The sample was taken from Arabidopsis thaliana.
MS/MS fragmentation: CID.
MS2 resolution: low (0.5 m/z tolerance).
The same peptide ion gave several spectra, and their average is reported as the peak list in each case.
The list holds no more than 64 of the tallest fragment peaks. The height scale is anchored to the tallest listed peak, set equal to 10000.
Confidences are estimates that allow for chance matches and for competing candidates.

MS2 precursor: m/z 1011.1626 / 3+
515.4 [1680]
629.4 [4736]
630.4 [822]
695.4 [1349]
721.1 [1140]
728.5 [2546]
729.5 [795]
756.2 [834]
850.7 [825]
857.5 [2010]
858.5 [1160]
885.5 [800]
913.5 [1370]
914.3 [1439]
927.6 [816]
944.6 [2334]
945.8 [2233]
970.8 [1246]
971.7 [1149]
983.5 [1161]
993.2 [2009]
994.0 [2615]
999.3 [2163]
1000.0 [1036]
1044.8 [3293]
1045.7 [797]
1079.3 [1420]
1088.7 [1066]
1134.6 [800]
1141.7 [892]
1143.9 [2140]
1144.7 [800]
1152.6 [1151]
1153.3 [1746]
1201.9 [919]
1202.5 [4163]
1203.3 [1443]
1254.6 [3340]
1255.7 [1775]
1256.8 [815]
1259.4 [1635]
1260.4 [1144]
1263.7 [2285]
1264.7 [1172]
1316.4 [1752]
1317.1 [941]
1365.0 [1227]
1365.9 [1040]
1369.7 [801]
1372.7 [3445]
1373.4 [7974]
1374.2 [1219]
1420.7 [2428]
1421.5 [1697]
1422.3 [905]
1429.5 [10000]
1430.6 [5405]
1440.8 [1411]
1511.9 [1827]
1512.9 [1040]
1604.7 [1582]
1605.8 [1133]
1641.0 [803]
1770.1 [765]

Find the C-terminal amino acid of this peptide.
Arginine, symbol R.

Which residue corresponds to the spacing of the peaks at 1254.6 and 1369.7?
The gap is 115.1, which matches aspartate (D), residue mass 115.0.

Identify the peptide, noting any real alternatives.
[iTRAQ8plex]-NYLC[Carbamidomethyl]QSAIDAAEQGDFSEVNNLIR, confident, 99%

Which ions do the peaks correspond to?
{"515.4": "y4", "629.4": "y5", "630.4": "y5 13C", "695.4": "b3", "728.5": "y6", "729.5": "y6 13C", "857.5": "y7", "858.5": "y7 13C", "913.5": "b14(2+)", "927.6": "y8-17", "944.6": "y8", "983.5": "b5", "1044.8": "b16(2+)", "1079.3": "b17-18(2+)", "1141.7": "b7", "1152.6": "b18(2+)", "1202.5": "b19(2+)", "1254.6": "b8", "1255.7": "b8 13C", "1259.4": "b20(2+)", "1263.7": "y11", "1264.7": "y11 13C", "1316.4": "b21(2+)", "1369.7": "b9", "1372.7": "b22(2+)", "1429.5": "b23(2+)", "1440.8": "b10", "1511.9": "b11", "1512.9": "b11 13C"}

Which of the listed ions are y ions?
y4, y5, y6, y7, y8 and y11.

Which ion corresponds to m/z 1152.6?
Ion: b18(2+). m/z: 1152.6. Corresponds to the first 18 residues (NYLCQSAIDAAEQGDFSE), charge 2+.